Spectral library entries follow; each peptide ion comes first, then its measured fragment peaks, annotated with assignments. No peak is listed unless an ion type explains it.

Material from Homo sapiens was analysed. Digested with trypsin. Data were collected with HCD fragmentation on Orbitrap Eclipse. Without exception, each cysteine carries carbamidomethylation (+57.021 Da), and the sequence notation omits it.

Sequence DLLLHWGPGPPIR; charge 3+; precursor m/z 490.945
175.120 (17)[y1]  201.122 (100)[a2]  229.119 (21)[b2]
241.656 (17)[y4^2]  385.259 (11)[y3]  482.304 (22)[y4]
508.775 (45)[y9^2]  539.331 (13)[y5]  636.378 (23)[y6]
693.403 (61)[y7]  879.481 (63)[y8]
How sure: almost certain, 99%

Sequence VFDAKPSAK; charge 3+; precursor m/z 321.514
120.081 (100)[imm(F)]  129.102 (76)[y1-H2O]  130.086 (11)[y1-NH3]
147.113 (14)[y1]  200.139 (13)[y2-H2O]  218.151 (9)[y2]
219.150 (17)[a2]  263.102 (17)[internal FD]  301.186 (11)[y6^2]
305.181 (6)[y3]  358.702 (14)[y7^2]  384.224 (10)[y4-H2O]
402.233 (62)[y4]  432.232 (14)[y8^2]  530.327 (11)[y5]
601.366 (24)[y6]  716.397 (22)[y7]
How sure: almost certain, 99%

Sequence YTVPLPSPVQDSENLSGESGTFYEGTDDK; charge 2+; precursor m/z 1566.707
129.102 (10)[y1-H2O]  136.076 (12)[imm(Y)]  183.148 (38)[internal PL-CO]
185.091 (10)[internal PS]  197.127 (9)[internal VP]  211.143 (27)[internal PL]
247.107 (30)[b2-H2O]  262.139 (32)[y2]  265.118 (15)[b2]
282.146 (9)[internal PSP]  346.174 (43)[b3-H2O]  377.164 (9)[y3]
381.213 (14)[internal PSPV]  395.227 (35)[internal PLPS]  440.213 (9)[internal PVQD]
443.227 (10)[b4-H2O]  461.237 (29)[b4]  509.271 (15)[internal PSPVQ]
517.225 (10)[y5-H2O]  535.234 (84)[y5]  546.328 (13)[a5]
556.314 (13)[b5-H2O]  574.320 (12)[b5]  591.352 (12)[internal PLPSPV]
624.296 (31)[internal PSPVQD]  646.267 (9)[y6-H2O]  664.273 (45)[y6]
740.391 (9)[b7-H2O]  827.339 (57)[y7]  974.412 (35)[y8]
1075.458 (12)[y9]  1132.478 (35)[y10]  1179.514 (10)[y22-NH3^2]
1188.015 (28)[y22^2]  1219.501 (46)[y11]  1271.042 (22)[y24-H2O^2]
1280.056 (100)[y24^2]  1348.580 (9)[y12]  1376.107 (12)[y26-H2O^2]
1376.629 (19)[y26-NH3^2]  1385.126 (77)[y26^2]  1405.572 (45)[y13]
1434.676 (9)[y27^2]  1492.604 (61)[y14]  1605.707 (18)[y15]
1719.758 (15)[y16]  1935.801 (27)[y18]  2050.829 (14)[y19]
2375.043 (14)[y22]  2559.129 (10)[y24]  2560.118 (19)[y24 iso1]
How sure: almost certain, 99%

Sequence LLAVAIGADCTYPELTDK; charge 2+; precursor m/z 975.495
129.102 (7)[y1-H2O]  136.076 (13)[imm(Y)]  147.113 (10)[y1]
171.113 (11)[internal AV]  199.180 (16)[a2]  227.102 (7)[internal PE]
227.174 (39)[b2]  242.150 (15)[internal AVA]  284.198 (16)[internal LAV]
298.213 (55)[b3]  355.233 (30)[internal LAVA]  363.187 (13)[y3]
397.279 (16)[b4]  440.322 (10)[a5]  468.317 (32)[b5]
476.269 (10)[y4]  556.260 (6)[internal PELTD]  684.359 (7)[y6-H2O]
702.365 (100)[y6]  847.417 (7)[y7-H2O]  865.434 (23)[y7]
966.477 (11)[y8]  1109.499 (7)[y9-NH3]  1126.507 (19)[y9]
1241.539 (22)[y10]  1312.575 (19)[y11]  1369.586 (89)[y12]
1482.679 (31)[y13]  1553.729 (27)[y14]  1652.775 (8)[y15]
How sure: almost certain, 99%